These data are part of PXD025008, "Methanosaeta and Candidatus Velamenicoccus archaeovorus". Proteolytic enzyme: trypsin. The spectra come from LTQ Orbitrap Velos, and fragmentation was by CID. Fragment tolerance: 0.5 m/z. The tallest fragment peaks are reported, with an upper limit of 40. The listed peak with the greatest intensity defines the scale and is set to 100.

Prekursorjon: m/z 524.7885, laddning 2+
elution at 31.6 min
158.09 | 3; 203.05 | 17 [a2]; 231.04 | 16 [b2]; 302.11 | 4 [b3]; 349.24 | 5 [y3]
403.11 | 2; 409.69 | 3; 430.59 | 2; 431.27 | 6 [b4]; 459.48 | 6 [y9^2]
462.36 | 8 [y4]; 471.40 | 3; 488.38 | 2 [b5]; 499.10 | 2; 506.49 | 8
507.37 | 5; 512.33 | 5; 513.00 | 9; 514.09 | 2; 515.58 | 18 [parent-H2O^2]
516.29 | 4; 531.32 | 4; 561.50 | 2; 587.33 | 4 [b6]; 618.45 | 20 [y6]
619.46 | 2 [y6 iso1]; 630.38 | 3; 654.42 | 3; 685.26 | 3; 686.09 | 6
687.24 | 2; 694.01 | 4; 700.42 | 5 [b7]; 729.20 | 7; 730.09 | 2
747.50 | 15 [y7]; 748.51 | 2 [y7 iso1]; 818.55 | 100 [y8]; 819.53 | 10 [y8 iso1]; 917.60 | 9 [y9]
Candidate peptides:
- MVAEGVLTTK	0.99
Calculated monoisotopic mass: 1047.5634 Da
Error: -0.9 ppm
Bonds covered: 7 of 9